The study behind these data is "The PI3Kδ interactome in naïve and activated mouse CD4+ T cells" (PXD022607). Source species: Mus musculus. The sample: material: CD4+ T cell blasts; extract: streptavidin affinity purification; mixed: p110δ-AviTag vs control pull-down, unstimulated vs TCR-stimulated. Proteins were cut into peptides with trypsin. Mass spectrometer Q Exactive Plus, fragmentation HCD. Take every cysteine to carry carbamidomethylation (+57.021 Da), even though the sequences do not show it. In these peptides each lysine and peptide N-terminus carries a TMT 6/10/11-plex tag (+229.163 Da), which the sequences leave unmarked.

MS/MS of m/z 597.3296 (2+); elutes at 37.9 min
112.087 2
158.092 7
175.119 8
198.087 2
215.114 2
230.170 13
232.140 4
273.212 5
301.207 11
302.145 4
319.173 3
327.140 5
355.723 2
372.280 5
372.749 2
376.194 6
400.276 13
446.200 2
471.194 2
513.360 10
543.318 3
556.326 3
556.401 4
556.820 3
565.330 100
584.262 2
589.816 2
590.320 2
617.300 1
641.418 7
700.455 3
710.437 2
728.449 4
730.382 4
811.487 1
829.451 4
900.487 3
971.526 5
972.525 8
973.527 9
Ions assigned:
112.087 R-NH3 immonium
158.092 y1-NH3
175.119 y1
215.114 y2-NH3
230.170 cleaved tag
232.140 y2
273.212 a1
301.207 b1
302.145 y3-NH3
319.173 y3
372.280 a2
400.276 b2
513.360 b3
565.330 precursor-CH4SO++
617.300 y6-CH4SO
641.418 b4
700.455 a5
710.437 b5-H2O
728.449 b5
730.382 y7-CH4SO
811.487 b6-CH4SO
829.451 y8-CH4SO
Candidates:
1) AVLQSM[Oxidation]SGR, probability 99%
Modifications: oxidation on M6; Molecular formula: C46[13C]4H89N14[15N]O16S; Calculated mass: 1192.6437 Da; Share of listed intensity explained: 77%; Cleavages seen: 8 of 8; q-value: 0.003; Measured neutral mass: 1192.645 Da; Order not shown by the fragments: none